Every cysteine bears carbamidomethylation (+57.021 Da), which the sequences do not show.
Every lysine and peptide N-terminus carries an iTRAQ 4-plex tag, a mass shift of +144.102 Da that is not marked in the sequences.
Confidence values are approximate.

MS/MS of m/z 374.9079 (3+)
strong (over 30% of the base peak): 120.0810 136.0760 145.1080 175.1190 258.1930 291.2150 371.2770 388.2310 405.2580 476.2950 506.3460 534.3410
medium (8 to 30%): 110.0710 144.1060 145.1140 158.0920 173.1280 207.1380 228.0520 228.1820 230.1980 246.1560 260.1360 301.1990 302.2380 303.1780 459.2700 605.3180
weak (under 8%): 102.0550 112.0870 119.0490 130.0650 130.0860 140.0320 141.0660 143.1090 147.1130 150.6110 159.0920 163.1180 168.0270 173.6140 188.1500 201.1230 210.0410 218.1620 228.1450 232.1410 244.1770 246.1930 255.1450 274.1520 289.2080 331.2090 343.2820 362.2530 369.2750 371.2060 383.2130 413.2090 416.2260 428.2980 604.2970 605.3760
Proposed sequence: IIYIANK
Reliability: almost certain
Elemental formula: C48[13C]6H91N11[15N]2O12 | Share of listed intensity explained: 59% | Bond coverage: 6 of 6 | Protein: Enkurin (Enkur, Q6SP97) | Measured neutral mass: 1121.702 Da
Ions assigned: 291.2150 (y1 +K) | 405.2580 (y2 +N) | 476.2950 (y3 +A) | 258.1930 (b1 +I) | 371.2770 (b2 +I) | 534.3410 (b3 +Y) | 388.2310 (y2-NH3) | 459.2700 (y3-NH3) | 230.1980 (a1) | 343.2820 (a2) | 506.3460 (a3) | 136.0760 (imm. Y) | 145.1080 (whole tag)

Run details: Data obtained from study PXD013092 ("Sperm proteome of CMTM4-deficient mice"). The specimen is from Mus musculus. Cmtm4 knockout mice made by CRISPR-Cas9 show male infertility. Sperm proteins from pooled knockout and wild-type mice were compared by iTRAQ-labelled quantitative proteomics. Recorded for this sample: material: sperm; itraq mix: Cmtm4 knockout and wild type. The proteins were cleaved with trypsin. The measurements were made on Q Exactive.